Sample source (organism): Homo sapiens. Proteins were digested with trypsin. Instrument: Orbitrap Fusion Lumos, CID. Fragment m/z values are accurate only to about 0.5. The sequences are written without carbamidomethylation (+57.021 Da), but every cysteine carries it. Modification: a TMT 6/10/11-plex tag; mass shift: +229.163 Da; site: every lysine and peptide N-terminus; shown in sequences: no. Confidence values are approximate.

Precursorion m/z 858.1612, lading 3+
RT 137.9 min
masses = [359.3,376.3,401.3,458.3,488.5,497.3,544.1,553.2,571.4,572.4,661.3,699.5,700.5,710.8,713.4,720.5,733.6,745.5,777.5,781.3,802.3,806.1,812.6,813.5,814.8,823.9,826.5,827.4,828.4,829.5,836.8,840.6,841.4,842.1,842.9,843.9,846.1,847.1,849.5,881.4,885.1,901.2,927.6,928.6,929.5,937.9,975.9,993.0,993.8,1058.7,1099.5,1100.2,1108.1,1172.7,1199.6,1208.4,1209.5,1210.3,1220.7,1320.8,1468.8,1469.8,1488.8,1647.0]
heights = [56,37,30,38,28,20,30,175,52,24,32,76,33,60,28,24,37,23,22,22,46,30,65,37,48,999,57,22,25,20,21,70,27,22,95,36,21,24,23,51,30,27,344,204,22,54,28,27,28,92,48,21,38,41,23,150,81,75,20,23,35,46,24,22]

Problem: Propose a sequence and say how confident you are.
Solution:
1. EVLQIDPEVTDEEIKK: 0.99

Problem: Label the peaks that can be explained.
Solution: y1+ (376.3), b2+ (458.3), y4++ (488.5), y5++ (553.2), b3+ (571.4), b3+ M+1 (572.4), b4+ (699.5), b4+ M+1 (700.5), y2+ (733.6), b5+ (812.6), b5+ M+1 (813.5), y10++ (823.9), b6+ (927.6), b6+ M+1 (928.6), y4+ (975.9), y7+ (1320.8), b11+ (1468.8)

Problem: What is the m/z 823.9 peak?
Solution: The peak at m/z 823.9 is assigned to y10++, which represents the last 10 residues (PEVTDEEIKK), charge 2+.

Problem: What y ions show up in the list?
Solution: y1, y2, y4, y5, y7 and y10.

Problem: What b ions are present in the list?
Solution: b2, b3, b4, b5, b6 and b11.

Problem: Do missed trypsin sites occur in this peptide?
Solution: Missed after K15; count 1.